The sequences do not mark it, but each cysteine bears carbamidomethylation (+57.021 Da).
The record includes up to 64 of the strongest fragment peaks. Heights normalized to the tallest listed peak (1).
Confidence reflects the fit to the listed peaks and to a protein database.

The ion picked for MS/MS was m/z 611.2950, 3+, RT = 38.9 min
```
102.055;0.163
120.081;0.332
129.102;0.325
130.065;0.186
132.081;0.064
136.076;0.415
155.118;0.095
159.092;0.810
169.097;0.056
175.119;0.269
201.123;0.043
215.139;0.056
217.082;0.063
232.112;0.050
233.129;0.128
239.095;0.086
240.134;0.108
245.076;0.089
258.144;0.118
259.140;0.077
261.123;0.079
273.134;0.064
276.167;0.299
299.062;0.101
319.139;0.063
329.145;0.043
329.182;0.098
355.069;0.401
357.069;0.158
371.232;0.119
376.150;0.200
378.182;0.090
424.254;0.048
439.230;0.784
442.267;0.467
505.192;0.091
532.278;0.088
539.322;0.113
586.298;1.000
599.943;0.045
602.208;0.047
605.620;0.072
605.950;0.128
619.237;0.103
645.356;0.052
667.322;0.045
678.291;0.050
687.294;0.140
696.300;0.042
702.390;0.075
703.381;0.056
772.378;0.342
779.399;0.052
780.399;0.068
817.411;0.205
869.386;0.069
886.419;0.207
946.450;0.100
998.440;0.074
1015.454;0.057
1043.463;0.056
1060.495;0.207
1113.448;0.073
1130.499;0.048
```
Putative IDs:
- KELAPYDENWFYTR	almost certain
Chemical formula: C86H118N20O25; Calculated monoisotopic mass: 1830.8577 Da; Precursor error: +3.0 ppm; Bond coverage: 12 of 13; Source protein: Small ribosomal subunit protein eS19 (RPS19, P39019); Taxon: Homo sapiens; Order not shown by the fragments: K1-E2
Ions assigned: 586.298 -> y4, 159.092 -> imm(W), 439.230 -> y3, 442.267 -> b4, 136.076 -> imm(Y), 772.378 -> y5, 120.081 -> imm(F), 276.167 -> y2, 175.119 -> y1, 1060.495 -> b9, 886.419 -> y6, 817.411 -> b7, 376.150 -> internal-PYD, 102.055 -> imm(E), 687.294 -> y10-NH3++, 605.950 -> precursor-NH3+++ isotope, 233.129 -> internal-PY-CO, 371.232 -> b3, 258.144 -> b2, 539.322 -> b5, 240.134 -> b2-H2O, 619.237 -> internal-PYDEN, 946.450 -> b8, 505.192 -> internal-PYDE, 378.182 -> y5-NH3++, 245.076 -> internal-DE, 261.123 -> internal-PY, 259.140 -> y2-NH3, 702.390 -> b6, 998.440 -> y7-NH3, 605.620 -> precursor-NH3+++, 869.386 -> y6-NH3, 217.082 -> internal-DE-CO, 1015.454 -> y7, 169.097 -> internal-AP, 1043.463 -> b9-NH3, 1130.499 -> y8, 424.254 -> b4-H2O

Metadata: Sample source (organism): Homo sapiens. Sample conditions: strain: HUVEC; material: endothelial cell lysate immunoprecipitate; genotype: p130Cas 15F mutant overexpression; treatment: VEGF; time: 30 min; extract: p130Cas IP; method: nanoLC-MS/MS Q Exactive, label-free DDA. Frag. method: HCD.